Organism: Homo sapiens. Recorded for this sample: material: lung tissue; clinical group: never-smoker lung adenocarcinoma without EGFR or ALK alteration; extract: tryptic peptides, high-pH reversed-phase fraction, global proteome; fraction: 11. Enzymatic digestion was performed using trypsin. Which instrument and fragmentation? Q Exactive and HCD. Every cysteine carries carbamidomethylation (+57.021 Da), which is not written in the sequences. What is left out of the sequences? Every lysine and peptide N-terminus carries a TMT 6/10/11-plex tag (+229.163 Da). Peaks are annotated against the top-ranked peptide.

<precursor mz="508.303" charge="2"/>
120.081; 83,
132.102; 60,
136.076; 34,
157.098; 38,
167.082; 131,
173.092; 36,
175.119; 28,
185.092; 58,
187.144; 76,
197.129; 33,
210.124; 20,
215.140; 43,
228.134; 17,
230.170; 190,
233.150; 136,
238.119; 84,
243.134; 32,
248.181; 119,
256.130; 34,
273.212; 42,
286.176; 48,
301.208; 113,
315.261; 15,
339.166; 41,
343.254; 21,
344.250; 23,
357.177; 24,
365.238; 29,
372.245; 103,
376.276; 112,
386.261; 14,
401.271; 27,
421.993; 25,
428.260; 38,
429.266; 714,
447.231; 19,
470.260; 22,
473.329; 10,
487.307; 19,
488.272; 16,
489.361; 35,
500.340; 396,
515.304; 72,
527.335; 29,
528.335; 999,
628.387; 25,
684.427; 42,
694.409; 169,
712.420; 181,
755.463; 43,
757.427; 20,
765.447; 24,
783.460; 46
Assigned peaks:
132.102 y1 +I
233.150 y2 +T
488.272 y5 +PSA
301.208 b1 +A
372.245 b2 +A
429.266 b3 +G
528.335 b4 +V
712.420 b6 +PS
783.460 b7 +A
215.140 y2-H2O
286.176 y3-H2O
470.260 y5-H2O
694.409 b6-H2O
765.447 b7-H2O
273.212 a1
344.250 a2
401.271 a3
500.340 a4
684.427 a6
755.463 a7
157.098 internal-GV
167.082 internal-PS-H2O
173.092 internal-AT
185.092 internal-PS
197.129 internal-VP
228.134 internal-AGV
238.119 internal-PSA-H2O
256.130 internal-PSA
357.177 internal-PSAT
230.170 cleaved tag
Candidates:
* AAGVPSATI - 99%
Formula: C42[13C]4H79N10[15N]O14
Explained intensity: 81%
Bonds covered: 7 of 8
Organism: Homo sapiens
Observed mass: 1014.591 Da
Order not fixed by the main ion series: P5-S6